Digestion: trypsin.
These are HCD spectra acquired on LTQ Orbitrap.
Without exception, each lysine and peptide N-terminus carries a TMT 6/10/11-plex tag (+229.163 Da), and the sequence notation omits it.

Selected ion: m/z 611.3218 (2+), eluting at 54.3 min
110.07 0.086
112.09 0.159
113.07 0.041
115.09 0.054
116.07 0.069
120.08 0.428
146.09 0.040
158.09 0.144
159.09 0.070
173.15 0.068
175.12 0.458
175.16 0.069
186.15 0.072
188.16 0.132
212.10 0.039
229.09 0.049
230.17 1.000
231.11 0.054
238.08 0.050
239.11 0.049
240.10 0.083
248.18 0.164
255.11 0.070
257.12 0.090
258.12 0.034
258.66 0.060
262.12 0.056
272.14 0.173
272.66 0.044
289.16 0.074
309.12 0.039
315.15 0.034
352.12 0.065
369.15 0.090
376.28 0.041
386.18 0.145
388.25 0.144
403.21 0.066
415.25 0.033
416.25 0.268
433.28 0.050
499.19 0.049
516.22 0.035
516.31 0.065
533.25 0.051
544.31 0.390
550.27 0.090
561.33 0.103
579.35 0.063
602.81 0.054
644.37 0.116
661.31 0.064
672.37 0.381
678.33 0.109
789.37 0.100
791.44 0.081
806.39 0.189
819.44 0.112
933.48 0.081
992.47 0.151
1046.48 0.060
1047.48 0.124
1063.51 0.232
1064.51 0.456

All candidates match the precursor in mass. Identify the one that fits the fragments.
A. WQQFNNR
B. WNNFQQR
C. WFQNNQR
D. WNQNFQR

A, that is, WQQFNNR. Number of matched b and y ions: 11 for A, 3 for B, 3 for C and 3 for D.

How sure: very high, 99%
Annotation: y1 at 175.12 | y2 at 289.16 | y3 at 403.21 | y4 at 550.27 | y5 at 678.33 | y6 at 806.39 | b1 at 416.25 | b2 at 544.31 | b3 at 672.37 | b4 at 819.44 | b5 at 933.48 | y1-NH3 at 158.09 | y2-NH3 at 272.14 | y3-NH3 at 386.18 | y4-NH3 at 533.25 | y5-NH3 at 661.31 | y6-NH3 at 789.37 | a1 at 388.25 | a2 at 516.31 | a3 at 644.37 | a4 at 791.44 | parent-NH3^2 at 602.81 | int(NN) at 229.09 | int(QQ) at 257.12 | int(FN) at 262.12 | immonium R-NH3 at 112.09 | immonium F at 120.08 | immonium W at 159.09 | whole tag at 230.17